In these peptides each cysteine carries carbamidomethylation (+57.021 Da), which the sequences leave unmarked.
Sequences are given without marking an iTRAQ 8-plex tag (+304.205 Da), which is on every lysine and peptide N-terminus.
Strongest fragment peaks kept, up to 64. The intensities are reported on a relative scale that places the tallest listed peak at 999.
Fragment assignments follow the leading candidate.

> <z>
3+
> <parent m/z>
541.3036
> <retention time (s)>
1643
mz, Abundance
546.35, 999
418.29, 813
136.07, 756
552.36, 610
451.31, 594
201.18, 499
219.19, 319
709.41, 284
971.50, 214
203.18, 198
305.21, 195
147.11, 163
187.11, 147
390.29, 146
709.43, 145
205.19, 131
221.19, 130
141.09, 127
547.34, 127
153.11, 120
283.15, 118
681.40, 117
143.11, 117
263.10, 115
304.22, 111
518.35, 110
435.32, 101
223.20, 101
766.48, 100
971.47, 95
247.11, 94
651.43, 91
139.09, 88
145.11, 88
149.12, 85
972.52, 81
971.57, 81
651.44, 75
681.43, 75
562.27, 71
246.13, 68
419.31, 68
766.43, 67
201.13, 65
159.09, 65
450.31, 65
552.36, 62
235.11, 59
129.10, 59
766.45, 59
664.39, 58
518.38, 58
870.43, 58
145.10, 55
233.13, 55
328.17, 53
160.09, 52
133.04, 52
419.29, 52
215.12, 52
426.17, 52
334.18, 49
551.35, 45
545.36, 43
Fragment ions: 451.31 is y1+ +K; 552.36 is y2+ +T; 651.43 is y3+ +V; 766.45 is y4+ +D; 418.29 is b1+ +L; 546.35 is b2+ +Q; 709.41 is b3+ +Y; 971.50 is b5+ +FD; 390.29 is a1+; 518.35 is a2+; 681.43 is a3+; 136.07 is Imm-Y
Peptide call: LQYFDVTK (prob. 99%)
Elemental formula: C62[13C]14H120N16[15N]2O20; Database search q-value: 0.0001; Measured neutral mass: 1620.889 Da

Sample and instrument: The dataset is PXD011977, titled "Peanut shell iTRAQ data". The sample analysed here came from Arachis hypogaea. The sample: run type: fraction series; material: shell; extract: high-pH reversed-phase peptide fraction; itraq channels: mixed treatment conditions. Digestion protease: trypsin. The instrument in this experiment was TripleTOF 5600.